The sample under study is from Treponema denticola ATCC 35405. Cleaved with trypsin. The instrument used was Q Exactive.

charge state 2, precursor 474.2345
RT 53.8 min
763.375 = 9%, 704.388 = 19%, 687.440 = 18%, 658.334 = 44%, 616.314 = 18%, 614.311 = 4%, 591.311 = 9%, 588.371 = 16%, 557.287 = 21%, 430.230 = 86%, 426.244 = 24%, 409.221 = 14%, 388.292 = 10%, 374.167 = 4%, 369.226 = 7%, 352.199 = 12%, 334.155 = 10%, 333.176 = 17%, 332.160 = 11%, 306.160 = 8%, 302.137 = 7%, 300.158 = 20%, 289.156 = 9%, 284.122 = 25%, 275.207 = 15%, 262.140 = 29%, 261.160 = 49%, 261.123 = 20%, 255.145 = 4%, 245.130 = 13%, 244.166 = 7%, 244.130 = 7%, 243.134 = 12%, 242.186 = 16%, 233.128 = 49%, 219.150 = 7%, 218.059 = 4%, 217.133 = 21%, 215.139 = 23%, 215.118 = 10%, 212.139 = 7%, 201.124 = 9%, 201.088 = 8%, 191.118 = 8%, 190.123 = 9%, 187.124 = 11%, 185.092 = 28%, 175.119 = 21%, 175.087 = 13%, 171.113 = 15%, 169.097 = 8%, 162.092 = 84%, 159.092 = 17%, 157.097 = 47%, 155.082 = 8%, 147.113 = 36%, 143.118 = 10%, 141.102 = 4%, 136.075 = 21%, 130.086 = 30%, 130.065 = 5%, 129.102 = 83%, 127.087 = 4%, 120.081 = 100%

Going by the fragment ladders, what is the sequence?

Precursor record: m/z 474.2345 | charge 2+ | neutral mass 946.454 Da.

The y ladder begins at 19.018 (water plus a proton) and is read from the C-terminus:
y1 147.113: +128.095 = K
y2 262.140: +115.027 = D
y3 333.176: +71.036 = A
y4 430.230: +97.054 = P
y5 616.314: +186.084 = W
y6 763.375: +147.061 = F
Whole peptide (MH+) minus the last y ion: 184.09 = tentatively P + S, order unknown

The b series goes from the N-terminus, and its starting value is a proton (1.007):
b2 185.092: +184.085 = tentatively P + S, order unknown
b3 332.160: +147.068 = F

That gives {184.085}FWPADK; these steps do not settle the rest.

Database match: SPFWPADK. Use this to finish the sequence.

SP weighs 184.085, for the gap of 184.085.
The whole peptide comes to 946.455 Da, against 946.454 measured.

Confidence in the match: 0.99
Annotation: Imm-F at 120.08 | y1-H2O at 129.10 | y1-NH3 at 130.09 | y1 at 147.11 | a2 at 157.10 | Imm-W at 159.09 | b2 at 185.09 | y2-H2O at 244.13 | y2 at 262.14 | internal PAD at 284.12 | b3 at 332.16 | y3 at 333.18 | y4 at 430.23 | y5 at 616.31 | y6 at 763.38